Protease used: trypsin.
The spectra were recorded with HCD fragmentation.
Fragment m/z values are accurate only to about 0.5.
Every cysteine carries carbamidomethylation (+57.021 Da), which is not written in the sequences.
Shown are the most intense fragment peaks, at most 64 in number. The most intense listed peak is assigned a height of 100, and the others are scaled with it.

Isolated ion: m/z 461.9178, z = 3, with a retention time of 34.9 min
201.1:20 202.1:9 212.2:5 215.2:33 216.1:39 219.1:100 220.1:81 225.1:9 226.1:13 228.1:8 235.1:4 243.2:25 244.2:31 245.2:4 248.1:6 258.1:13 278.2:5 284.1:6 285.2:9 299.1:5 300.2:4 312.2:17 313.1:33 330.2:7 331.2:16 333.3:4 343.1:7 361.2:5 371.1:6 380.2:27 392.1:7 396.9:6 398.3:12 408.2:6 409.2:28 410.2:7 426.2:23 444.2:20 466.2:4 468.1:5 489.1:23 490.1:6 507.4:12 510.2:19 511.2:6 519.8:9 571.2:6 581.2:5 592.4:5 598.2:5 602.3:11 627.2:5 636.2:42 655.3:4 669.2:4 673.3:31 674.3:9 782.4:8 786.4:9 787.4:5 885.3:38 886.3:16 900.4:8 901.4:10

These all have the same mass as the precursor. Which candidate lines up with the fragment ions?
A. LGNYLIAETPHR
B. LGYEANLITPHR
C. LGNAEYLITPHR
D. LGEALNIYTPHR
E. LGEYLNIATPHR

Option: D; peptide: LGEALNIYTPHR. The matched b and y ions number 6 for A, 5 for B, 5 for C, 11 for D and 6 for E.

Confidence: firm
Peak labels: 312.2 [y2]; 371.1 [b4]; 392.1 [y3-17]; 409.2 [y3]; 410.2 [y3 M+1]; 466.2 [b5-18]; 507.4 [y8^2]; 510.2 [y4]; 511.2 [y4 M+1]; 598.2 [b6]; 636.2 [y11^2]; 655.3 [y5-18]; 673.3 [y5]; 674.3 [y5 M+1]; 786.4 [y6]; 787.4 [y6 M+1]; 900.4 [y7]